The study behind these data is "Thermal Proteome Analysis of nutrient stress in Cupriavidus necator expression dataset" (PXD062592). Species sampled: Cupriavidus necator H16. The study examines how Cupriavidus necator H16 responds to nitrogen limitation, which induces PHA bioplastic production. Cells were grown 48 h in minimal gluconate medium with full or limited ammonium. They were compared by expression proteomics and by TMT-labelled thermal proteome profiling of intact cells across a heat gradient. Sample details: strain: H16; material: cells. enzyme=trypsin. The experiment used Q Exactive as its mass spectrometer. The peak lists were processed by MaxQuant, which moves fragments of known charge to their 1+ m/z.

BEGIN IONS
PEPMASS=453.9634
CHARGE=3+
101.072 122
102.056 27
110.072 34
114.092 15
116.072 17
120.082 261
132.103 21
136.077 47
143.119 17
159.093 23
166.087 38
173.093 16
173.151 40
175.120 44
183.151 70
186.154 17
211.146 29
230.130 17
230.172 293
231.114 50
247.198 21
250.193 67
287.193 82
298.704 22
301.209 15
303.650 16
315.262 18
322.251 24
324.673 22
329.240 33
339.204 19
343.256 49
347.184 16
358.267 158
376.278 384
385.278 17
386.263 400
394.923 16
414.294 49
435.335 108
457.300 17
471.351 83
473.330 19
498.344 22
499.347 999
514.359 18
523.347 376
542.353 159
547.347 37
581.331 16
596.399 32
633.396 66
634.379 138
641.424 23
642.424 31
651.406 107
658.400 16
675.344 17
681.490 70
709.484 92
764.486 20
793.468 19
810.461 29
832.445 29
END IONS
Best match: (+229.16)-GVLPLQFK(+229.16)
How sure: very strong
Alternatives: none found
PTMs: a TMT 6/10/11-plex tag on the N-terminus and a TMT 6/10/11-plex tag on K8
Molecular formula: C60[13C]8H112N12[15N]2O14
Calculated mass: 1358.8692 Da
Precursor mass error: -0.6 ppm
Backbone bonds with an ion: 7 of 7
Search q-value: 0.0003
Protein match: Aconitate hydratase (acnA, Q0K8F1)
Residues: 818-825
Neutral mass: 1358.868 Da
Termini: one end was not made by the enzyme
Annotation: [(101.072, "Imm-Q"), (120.082, "Imm-F"), (183.151, "LP-CO internal"), (211.146, "LP internal"), (230.172, "intact tag"), (287.193, "b1"), (339.204, "PLQ internal"), (358.267, "a2"), (376.278, "y1"), (386.263, "b2"), (471.351, "a3"), (499.347, "b3"), (523.347, "y2"), (596.399, "b4"), (633.396, "y3-H2O"), (634.379, "y3-NH3"), (651.406, "y3"), (681.490, "a5"), (709.484, "b5"), (764.486, "y4")]